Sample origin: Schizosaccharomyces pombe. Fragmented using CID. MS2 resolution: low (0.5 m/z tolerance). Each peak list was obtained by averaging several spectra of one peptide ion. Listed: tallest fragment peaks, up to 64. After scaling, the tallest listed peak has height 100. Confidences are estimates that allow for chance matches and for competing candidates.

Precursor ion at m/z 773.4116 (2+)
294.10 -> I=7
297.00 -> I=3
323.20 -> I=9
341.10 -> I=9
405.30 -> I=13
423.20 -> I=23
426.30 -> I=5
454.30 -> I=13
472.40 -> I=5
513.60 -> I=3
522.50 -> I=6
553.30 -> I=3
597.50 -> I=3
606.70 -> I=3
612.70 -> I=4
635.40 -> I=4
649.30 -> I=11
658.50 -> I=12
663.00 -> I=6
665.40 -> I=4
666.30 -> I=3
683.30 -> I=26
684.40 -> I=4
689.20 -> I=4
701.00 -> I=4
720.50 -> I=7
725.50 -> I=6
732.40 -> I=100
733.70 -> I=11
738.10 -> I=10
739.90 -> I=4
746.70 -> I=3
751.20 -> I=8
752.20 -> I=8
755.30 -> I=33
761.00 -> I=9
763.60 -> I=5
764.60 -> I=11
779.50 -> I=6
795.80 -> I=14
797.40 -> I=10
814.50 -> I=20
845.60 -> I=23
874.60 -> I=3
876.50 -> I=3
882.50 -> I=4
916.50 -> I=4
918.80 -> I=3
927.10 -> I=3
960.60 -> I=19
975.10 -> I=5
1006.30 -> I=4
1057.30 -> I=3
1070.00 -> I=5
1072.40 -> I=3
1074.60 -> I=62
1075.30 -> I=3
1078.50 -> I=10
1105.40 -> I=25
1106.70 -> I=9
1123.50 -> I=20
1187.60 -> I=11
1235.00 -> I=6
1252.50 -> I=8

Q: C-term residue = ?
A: Lysine [K].

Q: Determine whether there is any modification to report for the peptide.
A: No modifications to list.

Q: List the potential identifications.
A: ETQINDLPLVEFK
Confidence: 0.99

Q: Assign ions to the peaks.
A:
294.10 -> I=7 y2
297.00 -> I=3 ?
323.20 -> I=9 ?
341.10 -> I=9 b3-H2O
405.30 -> I=13 y3-H2O
423.20 -> I=23 y3
426.30 -> I=5 ?
454.30 -> I=13 b4-H2O
472.40 -> I=5 ?
513.60 -> I=3 ?
522.50 -> I=6 ?
553.30 -> I=3 ?
597.50 -> I=3 ?
606.70 -> I=3 ?
612.70 -> I=4 ?
635.40 -> I=4 y5
649.30 -> I=11 ?
658.50 -> I=12 y11++
663.00 -> I=6 ?
665.40 -> I=4 ?
666.30 -> I=3 ?
683.30 -> I=26 b6-H2O
684.40 -> I=4 ?
689.20 -> I=4 ?
701.00 -> I=4 ?
720.50 -> I=7 ?
725.50 -> I=6 ?
732.40 -> I=100 y6
733.70 -> I=11 ?
738.10 -> I=10 ?
739.90 -> I=4 ?
746.70 -> I=3 ?
751.20 -> I=8 ?
752.20 -> I=8 ?
755.30 -> I=33 ?
761.00 -> I=9 ?
763.60 -> I=5 ?
764.60 -> I=11 precursor-H2O++
779.50 -> I=6 ?
795.80 -> I=14 ?
797.40 -> I=10 b7-NH3
814.50 -> I=20 b7
845.60 -> I=23 y7
874.60 -> I=3 ?
876.50 -> I=3 ?
882.50 -> I=4 ?
916.50 -> I=4 ?
918.80 -> I=3 ?
927.10 -> I=3 ?
960.60 -> I=19 y8
975.10 -> I=5 ?
1006.30 -> I=4 ?
1057.30 -> I=3 ?
1070.00 -> I=5 ?
1072.40 -> I=3 ?
1074.60 -> I=62 y9
1075.30 -> I=3 ?
1078.50 -> I=10 ?
1105.40 -> I=25 b10-H2O
1106.70 -> I=9 b10-NH3
1123.50 -> I=20 b10
1187.60 -> I=11 y10
1235.00 -> I=6 ?
1252.50 -> I=8 b11

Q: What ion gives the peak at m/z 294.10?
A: m/z 294.10 is due to y2, that is, the last 2 residues (FK), charge 1+.

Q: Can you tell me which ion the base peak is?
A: The peak at m/z 732.40 is y6: the last 6 residues (PLVEFK), charge 1+.

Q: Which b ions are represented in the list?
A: b7, b10 and b11.

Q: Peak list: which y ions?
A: y2, y3, y5, y6, y7, y8, y9, y10 and y11.